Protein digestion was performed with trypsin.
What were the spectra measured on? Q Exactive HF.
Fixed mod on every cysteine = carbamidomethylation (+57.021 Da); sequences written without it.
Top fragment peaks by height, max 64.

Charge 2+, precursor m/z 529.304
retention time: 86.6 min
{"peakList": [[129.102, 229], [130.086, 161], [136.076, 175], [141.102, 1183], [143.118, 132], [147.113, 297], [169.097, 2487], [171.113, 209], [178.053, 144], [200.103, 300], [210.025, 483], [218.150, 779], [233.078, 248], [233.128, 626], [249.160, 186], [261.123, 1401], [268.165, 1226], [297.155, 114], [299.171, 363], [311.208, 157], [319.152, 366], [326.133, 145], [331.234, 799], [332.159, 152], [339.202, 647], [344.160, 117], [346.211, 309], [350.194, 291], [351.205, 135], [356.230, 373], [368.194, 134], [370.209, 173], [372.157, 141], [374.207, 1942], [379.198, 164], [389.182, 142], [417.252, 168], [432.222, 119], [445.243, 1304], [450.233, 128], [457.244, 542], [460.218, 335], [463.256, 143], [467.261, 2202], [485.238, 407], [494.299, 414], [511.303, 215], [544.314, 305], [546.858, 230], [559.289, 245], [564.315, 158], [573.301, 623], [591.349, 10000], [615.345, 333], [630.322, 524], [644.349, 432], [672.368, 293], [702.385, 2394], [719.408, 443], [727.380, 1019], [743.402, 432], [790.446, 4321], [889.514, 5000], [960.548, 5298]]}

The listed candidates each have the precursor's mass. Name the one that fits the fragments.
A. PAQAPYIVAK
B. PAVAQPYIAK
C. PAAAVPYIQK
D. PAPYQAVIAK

B: PAVAQPYIAK. Matched b and y fragment ions: 7 for A, 15 for B, 4 for C and 7 for D.

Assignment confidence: firm
Interpreted peaks: 147.113 (y1), 218.150 (y2), 331.234 (y3), 494.299 (y4), 591.349 (y5), 719.408 (y6), 790.446 (y7), 889.514 (y8), 960.548 (y9), 169.097 (b2), 268.165 (b3), 339.202 (b4), 467.261 (b5), 564.315 (b6), 727.380 (b7), 129.102 (y1-H2O), 130.086 (y1-NH3), 702.385 (y6-NH3), 450.233 (b5-NH3), 141.102 (a2), 311.208 (a4), 143.118 (int AV-CO), 171.113 (int AV), 200.103 (int AQ), 233.128 (int PY-CO), 261.123 (int PY), 297.155 (int AQP), 299.171 (int VAQ), 370.209 (int AVAQ), 374.207 (int PYI), 389.182 (int QPY), 445.243 (int PYIA), 460.218 (int AQPY), 136.076 (imm(Y))